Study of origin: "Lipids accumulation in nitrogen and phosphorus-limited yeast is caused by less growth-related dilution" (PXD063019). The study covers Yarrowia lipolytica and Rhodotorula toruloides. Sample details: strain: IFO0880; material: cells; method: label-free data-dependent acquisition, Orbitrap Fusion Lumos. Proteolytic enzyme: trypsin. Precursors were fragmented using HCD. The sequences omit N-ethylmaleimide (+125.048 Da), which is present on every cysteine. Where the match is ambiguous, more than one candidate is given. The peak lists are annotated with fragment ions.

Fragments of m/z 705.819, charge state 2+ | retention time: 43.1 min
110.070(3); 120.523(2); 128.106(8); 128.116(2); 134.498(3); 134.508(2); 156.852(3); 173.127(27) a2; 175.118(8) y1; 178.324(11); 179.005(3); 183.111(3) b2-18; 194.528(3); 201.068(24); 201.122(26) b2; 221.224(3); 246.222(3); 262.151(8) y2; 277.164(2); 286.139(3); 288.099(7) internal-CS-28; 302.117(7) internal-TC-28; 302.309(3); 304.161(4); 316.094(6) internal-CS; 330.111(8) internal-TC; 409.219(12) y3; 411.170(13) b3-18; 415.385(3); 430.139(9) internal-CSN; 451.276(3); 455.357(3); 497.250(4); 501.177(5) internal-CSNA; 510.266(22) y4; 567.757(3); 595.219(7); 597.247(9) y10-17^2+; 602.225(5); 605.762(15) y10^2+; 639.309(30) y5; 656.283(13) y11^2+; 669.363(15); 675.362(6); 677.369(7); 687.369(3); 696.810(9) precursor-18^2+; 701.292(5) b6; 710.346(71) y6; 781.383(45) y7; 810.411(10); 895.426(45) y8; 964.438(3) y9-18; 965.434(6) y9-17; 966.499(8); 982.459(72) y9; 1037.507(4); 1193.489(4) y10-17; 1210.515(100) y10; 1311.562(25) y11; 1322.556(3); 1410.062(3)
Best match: VTCSNAAETFSR
Estimated probability: 0.99
Competing matches: none in contention
Modifications: only the fixed ones; Molecular formula: C58H91N17O22S; Theoretical neutral mass: 1409.6245 Da; Share of listed intensity explained: 78%; Backbone bonds with an ion: 11 of 11; Residues whose order the peaks leave open: none